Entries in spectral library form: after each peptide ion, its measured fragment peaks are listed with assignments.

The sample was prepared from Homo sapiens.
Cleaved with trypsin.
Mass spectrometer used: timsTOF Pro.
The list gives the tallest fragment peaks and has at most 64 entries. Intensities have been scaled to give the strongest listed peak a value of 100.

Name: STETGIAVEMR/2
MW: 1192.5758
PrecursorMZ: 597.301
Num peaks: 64
250.1201 7
251.1044 21
279.0990 11
300.1187 7 b3-H2O
306.1644 7 y2
352.1976 8
360.2064 7
369.2255 68
393.1423 6
405.1777 6
409.2195 7
417.2221 14
433.1732 7
436.2061 10
476.2019 17 b5
482.3076 33
511.7273 10
523.2675 24
530.3044 12
534.2747 23 y4
541.1460 19
553.7667 8
565.2908 10
579.3123 9
580.7803 9
587.3276 7
588.3099 35
588.7951 6
589.2704 9
589.2862 11 b6
605.3099 100 y5
607.3039 8
608.3489 7
621.2645 7
631.3496 60
638.2921 30
696.3322 15
697.3734 9
698.3274 7
713.2310 7
718.3882 19 y6
744.4363 34
775.4128 62 y7
793.3873 7
801.3530 47
804.3668 7
811.3547 20
818.4100 7
835.4306 7
853.4137 15
864.3760 6
874.4810 6
876.4576 60 y8
898.3812 41
899.3693 9
915.3969 35
923.3800 61
964.5153 11
965.5190 13
971.5108 7
987.4909 16 y9-H2O
1005.4996 37 y9
1022.4455 46
1089.4316 11
Confidence: 0.95

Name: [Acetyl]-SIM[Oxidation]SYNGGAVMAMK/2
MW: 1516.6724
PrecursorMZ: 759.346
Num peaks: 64
235.0774 6 int M[Oxidation]S
243.1360 16 b2
244.1278 7
278.1573 16 y2
279.1375 18
298.1801 7
308.1629 7
330.1499 8
349.1917 17 y3
365.1474 7 int SYN
372.1633 35 b3-H2O
373.1587 6
382.1746 9
390.1715 50 b3
398.1404 13 int M[Oxidation]SY
416.1978 7
431.1860 7
431.2020 6 y9-NH3++
459.1951 16 b4-H2O
460.1927 9
464.1895 8
477.2043 21 b4
480.2342 72 y4
482.2357 12
487.2347 11
503.1907 6
533.2102 8
579.2975 27 y5
584.2454 8
605.2455 6
606.2854 7
621.7709 9
622.2560 26 b5-H2O
624.2686 6
651.3451 7
658.3811 12
685.8113 6 y13-H2O++
696.3153 5
697.2738 6
707.3573 24 y7
727.8538 7
732.3234 9
745.2975 6
763.3152 13
764.3812 77 y8
782.3422 8
804.3550 6 b8-CH4SO
861.3926 7 y9-NH3
878.4230 100 y9
880.4175 15
891.3957 6
1022.4330 7
1024.4702 7 y10-NH3
1024.4944 9
1041.4832 39 y10
1043.4724 7
1110.5001 6 y11-H2O
1111.4751 7 y11-NH3
1112.5018 6
1128.5201 97 y11
1131.5217 14
1211.5535 6 y12-CH4SO
1275.5493 11 y12
1276.5654 12
Confidence: 0.99

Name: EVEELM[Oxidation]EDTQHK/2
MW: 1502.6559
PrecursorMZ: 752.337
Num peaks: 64
201.1277 10
223.1048 9
259.0923 13 int EE
261.1618 10
266.1616 11 y2-H2O
278.1412 9
284.1717 14 y2
285.1714 12
358.1608 21 b3
372.1794 23 int EEL
373.2077 8
385.2092 9
464.7196 9
469.1965 12 b4-H2O
487.2007 24 b4
489.2324 9
501.2285 9
505.2116 9
513.2761 20 y4
521.2324 9
531.1914 8
564.2637 9
566.1958 9
572.2901 8 a5
574.2582 17
582.2779 11 b5-H2O
588.2751 19
600.2858 18 b5
606.7830 9
610.2881 9 y5-H2O
612.8514 11
628.3024 29 y5
629.2751 15 y10-H2O++
629.7798 16 y10-H2O++ M+1
638.2691 8
638.2859 28 y10++
639.2788 11
677.3289 12
687.8175 13 y11++
711.3359 8
720.3398 28 precursor-CH4SO++
722.3583 9
729.3168 12 b6-H2O
734.8223 28
739.3379 10 y6-H2O
740.3723 24
743.3311 59 precursor-H2O++
743.8937 9
754.3844 100
757.3489 38 y6
758.3405 9
822.3622 9
840.3806 34 y7-CH4SO
886.3813 12 y7-H2O
904.3765 57 y7
909.3767 12
954.4683 9
1017.4674 42 y8
1082.5063 13 y9-CH4SO
1146.5081 19 y9
1224.7065 8
1225.7161 26
1226.7003 10
1275.5541 11 y10
Confidence: 0.99

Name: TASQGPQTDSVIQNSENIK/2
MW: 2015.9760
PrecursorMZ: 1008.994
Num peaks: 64
349.1451 29
370.1707 34 b4-H2O
388.1913 37
394.1740 25
445.2006 20 b5
494.1960 18
529.2441 20
573.2155 24
590.3129 93 y5
600.3126 18
654.3101 24
670.3188 48 b7
685.3256 18
706.2473 18
727.3436 30
745.3735 19
754.3395 20 b8-NH3
771.3684 26 b8
784.2773 19
786.8900 23 y14++
787.4015 21
787.9048 61
789.2640 24
808.2466 21
815.9108 26
816.4006 25
832.4160 100 y7
833.4355 19
871.4456 24
879.4296 33 y16++
879.9276 42 y16++ M+1
884.3887 17
886.3870 76 b9
922.9459 41 y17++
922.9638 18
923.9593 75
930.7211 21
933.3509 21
936.8502 18
945.5022 37 y8
946.4999 56
959.4632 24
965.7740 19
967.9099 18
990.9816 19
991.0113 17
991.9715 20
999.9832 45 precursor-H2O++
1000.4804 87 precursor-NH3++
1001.5047 23
1001.9425 23
1011.4305 31
1019.5131 18
1029.3640 18
1055.4697 28 b11-NH3
1061.4890 19
1072.4872 47 b11
1185.5651 23 b12
1185.5887 23
1186.5637 35
1246.6268 28 y11
1247.6205 37 y11 M+1
1248.6398 25
1313.6313 23 b13
Confidence: 0.99